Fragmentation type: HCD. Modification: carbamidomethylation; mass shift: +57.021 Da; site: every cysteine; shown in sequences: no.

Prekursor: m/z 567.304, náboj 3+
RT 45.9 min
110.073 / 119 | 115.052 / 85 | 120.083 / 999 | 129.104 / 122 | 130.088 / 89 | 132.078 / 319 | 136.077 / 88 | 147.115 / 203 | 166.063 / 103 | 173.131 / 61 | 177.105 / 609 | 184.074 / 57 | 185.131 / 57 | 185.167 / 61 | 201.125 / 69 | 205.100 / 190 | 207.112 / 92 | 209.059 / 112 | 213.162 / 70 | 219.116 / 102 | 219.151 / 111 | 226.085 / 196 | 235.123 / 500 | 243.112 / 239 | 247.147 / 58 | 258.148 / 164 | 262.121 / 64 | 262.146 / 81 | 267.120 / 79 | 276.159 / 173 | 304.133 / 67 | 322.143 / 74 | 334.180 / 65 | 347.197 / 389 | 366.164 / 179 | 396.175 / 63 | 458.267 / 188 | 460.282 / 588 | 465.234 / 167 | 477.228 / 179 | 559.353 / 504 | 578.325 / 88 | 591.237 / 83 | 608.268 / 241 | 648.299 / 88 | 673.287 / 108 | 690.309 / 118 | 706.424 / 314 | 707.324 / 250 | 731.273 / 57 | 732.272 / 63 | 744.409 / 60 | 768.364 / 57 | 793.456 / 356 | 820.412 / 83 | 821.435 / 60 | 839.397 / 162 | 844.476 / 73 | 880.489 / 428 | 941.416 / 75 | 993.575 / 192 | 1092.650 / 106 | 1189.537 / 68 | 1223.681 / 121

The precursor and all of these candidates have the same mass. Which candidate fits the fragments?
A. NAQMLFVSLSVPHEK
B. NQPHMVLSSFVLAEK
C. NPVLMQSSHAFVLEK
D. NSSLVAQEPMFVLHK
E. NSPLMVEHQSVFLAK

Answer: B

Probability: 99%
Annotated peaks:
mz,ion
110.073,imm H
120.083,imm F
129.104,y1-H2O
130.088,y1-NH3
147.115,y1
173.131,LS-CO internal
185.131,LA internal
185.167,VL-CO internal
201.125,LS internal
213.162,VL internal
219.151,FV-CO internal
226.085,b2-NH3
235.123,PH internal
243.112,b2
247.147,FV internal
258.148,y2-H2O
276.159,y2
304.133,SSF-H2O internal
322.143,SSF internal
334.180,SFV internal
347.197,y3
366.164,PHM internal
460.282,y4
465.234,PHMV internal
477.228,b4
559.353,y5
591.237,b5-NH3
608.268,b5
690.309,b6-NH3
706.424,y6
793.456,y7
880.489,y8
993.575,y9
1092.650,y10
1223.681,y11